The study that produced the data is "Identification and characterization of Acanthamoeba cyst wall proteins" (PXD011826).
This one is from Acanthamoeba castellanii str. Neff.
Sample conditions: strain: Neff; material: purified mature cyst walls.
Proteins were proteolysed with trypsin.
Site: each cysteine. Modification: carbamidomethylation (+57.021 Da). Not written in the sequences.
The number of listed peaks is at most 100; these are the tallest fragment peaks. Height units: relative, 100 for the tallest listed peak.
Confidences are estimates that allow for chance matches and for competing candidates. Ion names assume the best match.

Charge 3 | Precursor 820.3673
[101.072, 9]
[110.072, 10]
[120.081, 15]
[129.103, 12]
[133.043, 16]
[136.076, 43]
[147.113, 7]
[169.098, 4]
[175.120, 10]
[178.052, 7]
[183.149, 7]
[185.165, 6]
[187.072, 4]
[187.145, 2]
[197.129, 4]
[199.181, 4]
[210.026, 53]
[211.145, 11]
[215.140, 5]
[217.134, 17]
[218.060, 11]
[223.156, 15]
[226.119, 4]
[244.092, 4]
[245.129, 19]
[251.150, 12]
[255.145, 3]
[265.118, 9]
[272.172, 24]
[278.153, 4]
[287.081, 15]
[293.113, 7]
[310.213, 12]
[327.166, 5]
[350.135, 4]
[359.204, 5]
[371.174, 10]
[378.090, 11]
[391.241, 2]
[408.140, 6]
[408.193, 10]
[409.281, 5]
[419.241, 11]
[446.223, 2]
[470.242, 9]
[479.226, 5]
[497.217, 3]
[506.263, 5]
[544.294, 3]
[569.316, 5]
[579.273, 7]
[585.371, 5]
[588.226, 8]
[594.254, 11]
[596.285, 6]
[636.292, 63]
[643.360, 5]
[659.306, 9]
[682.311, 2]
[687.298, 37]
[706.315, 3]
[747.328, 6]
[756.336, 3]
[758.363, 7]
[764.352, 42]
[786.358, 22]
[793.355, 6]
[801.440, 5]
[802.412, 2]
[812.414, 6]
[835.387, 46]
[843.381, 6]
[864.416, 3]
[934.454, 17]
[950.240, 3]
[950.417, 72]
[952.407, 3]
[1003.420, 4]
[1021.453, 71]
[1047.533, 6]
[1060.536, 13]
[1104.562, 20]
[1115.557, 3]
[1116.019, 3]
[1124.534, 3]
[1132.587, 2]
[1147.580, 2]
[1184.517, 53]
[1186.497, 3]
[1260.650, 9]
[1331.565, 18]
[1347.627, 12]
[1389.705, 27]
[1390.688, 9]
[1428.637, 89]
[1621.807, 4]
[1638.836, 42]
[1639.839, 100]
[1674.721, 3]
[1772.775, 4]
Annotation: imm Q at 101.072, imm F at 120.081, imm C(cam) at 133.043, imm Y at 136.076, y1 at 175.120, int PL-28 at 183.149, int AD at 187.072, int PL at 211.145, int PF-28 at 217.134, b2 at 218.060, int PF at 245.129, y2-17 at 255.145, y2 at 272.172, int PLV at 310.213, int YAD at 350.135, int CPL at 371.174, b3 at 378.090, int PFY at 408.193, int PLVV at 409.281, y3 at 419.241, int CPLV at 470.242, int PFYA at 479.226, y4 at 579.273, b5 at 588.226, int PFYAD at 594.254, y5 at 636.292, b6 at 687.298, y12-17(2+) at 706.315, y6-17 at 747.328, y13-18(2+) at 756.336, y6 at 764.352, b7 at 786.358, y7 at 835.387, b8 at 843.381, y8 at 950.417, y9 at 1021.453, y10 at 1184.517, y12 at 1428.637
Call: GCCPLVVGSTPFYADAQGCFPR, probability 99%
Modified residues: only the fixed ones
Calculated mass: 2458.0868 Da
Precursor mass error: -2.7 ppm
Explained intensity: 58%
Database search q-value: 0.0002
From protein: Uncharacterized protein (ACA1_083920, L8GYL6)
Organism: Acanthamoeba castellanii
Order not shown by the fragments: G1-C2, P4-L5, S9-T10, P11-F12